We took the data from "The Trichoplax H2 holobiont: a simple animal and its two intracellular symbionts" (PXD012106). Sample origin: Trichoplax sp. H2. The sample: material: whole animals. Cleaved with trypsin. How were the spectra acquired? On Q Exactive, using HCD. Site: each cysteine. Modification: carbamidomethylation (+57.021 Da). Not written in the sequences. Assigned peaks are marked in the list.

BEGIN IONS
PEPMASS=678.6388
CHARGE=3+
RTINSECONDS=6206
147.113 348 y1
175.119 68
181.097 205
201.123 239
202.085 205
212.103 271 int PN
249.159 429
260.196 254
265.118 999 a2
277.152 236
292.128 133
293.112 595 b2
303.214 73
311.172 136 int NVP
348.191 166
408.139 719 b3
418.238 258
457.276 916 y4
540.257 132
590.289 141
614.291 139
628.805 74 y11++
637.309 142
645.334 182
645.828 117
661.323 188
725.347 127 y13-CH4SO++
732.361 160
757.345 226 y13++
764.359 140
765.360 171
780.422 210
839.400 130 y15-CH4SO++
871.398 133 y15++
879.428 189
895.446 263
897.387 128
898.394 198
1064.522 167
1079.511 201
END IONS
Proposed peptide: YEDICPSTHNM[Oxidation]NVPNVK
Reliability: fairly high
Calculated mass: 2032.8983 Da
Error: -1.8 ppm
Bond coverage: 6 of 16
Observed mass: 2032.895 Da